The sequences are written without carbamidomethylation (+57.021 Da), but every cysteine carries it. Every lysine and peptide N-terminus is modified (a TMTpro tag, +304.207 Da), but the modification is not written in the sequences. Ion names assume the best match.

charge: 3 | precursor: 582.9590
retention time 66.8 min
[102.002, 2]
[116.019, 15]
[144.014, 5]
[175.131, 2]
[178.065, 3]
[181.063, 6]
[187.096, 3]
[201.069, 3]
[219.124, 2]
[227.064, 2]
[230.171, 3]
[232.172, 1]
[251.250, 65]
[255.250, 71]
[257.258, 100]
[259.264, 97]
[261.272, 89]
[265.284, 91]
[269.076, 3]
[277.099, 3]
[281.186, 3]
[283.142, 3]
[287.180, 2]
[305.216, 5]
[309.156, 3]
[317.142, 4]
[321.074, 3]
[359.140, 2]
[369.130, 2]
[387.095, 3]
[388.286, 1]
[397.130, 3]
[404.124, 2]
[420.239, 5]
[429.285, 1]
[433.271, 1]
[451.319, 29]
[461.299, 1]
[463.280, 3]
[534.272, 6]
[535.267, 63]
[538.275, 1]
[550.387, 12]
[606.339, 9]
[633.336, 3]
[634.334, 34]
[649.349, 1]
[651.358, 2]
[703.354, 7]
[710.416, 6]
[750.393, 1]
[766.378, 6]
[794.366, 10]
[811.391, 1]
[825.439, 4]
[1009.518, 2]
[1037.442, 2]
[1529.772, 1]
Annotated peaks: 404.124 -> int. CQD; 420.239 -> b1; 451.319 -> y1; 535.267 -> b2; 550.387 -> y2; 606.339 -> a3; 634.334 -> b3; 710.416 -> y3; 794.366 -> b4; 825.439 -> y4; 1037.442 -> b6
Top hit: DDVCQDCVK
Confidence: 99%
Calculated mass: 1745.8574 Da; Precursor error: -1.2 ppm; Cleavages seen: 8 of 8; Observed mass: 1745.855 Da; Specificity: one end was not made by the enzyme; Residues whose order the peaks leave open: none

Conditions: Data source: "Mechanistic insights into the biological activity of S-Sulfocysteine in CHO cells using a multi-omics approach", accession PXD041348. Taxon: Cricetulus griseus. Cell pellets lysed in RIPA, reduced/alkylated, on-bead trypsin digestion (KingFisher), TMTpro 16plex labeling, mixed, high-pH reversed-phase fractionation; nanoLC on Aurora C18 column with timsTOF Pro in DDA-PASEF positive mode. Sample conditions: run type: fraction series; strain: CHO-K1 GS; material: cells; extract: tryptic peptides, high pH reversed-phase fraction; fraction: fraction 1. The digest was prepared with trypsin. Measurements were performed with timsTOF Pro as the instrument.